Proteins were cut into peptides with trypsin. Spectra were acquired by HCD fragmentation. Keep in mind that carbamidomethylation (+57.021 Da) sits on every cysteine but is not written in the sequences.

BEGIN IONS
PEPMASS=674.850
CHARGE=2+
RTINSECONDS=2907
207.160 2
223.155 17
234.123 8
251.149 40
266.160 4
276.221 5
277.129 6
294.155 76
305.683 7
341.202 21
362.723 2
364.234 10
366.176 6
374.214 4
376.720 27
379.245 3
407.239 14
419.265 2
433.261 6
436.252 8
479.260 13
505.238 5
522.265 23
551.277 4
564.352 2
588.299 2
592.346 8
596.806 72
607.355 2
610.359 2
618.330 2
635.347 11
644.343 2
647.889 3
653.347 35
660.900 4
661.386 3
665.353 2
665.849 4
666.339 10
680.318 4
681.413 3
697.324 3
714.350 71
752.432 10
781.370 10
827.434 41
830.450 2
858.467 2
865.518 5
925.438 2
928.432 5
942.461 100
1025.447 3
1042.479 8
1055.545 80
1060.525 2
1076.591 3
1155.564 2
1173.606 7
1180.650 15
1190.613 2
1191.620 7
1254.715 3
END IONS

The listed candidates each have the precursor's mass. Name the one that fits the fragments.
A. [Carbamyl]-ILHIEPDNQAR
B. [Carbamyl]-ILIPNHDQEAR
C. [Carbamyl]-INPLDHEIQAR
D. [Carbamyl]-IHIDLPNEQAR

(D)

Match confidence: near certain
Peak identities: 374.214 = y3; 714.350 = y6; 827.434 = y7; 942.461 = y8; 1055.545 = y9; 596.806 = y10++; 294.155 = b2; 407.239 = b3; 522.265 = b4; 635.347 = b5; 697.324 = y6-NH3; 925.438 = y8-NH3; 266.160 = a2; 379.245 = a3; 607.355 = a5; 665.849 = p-H2O++; 666.339 = p-NH3++; 223.155 = int(HI-CO); 251.149 = int(HI); 366.176 = int(HID); 479.260 = int(HIDL)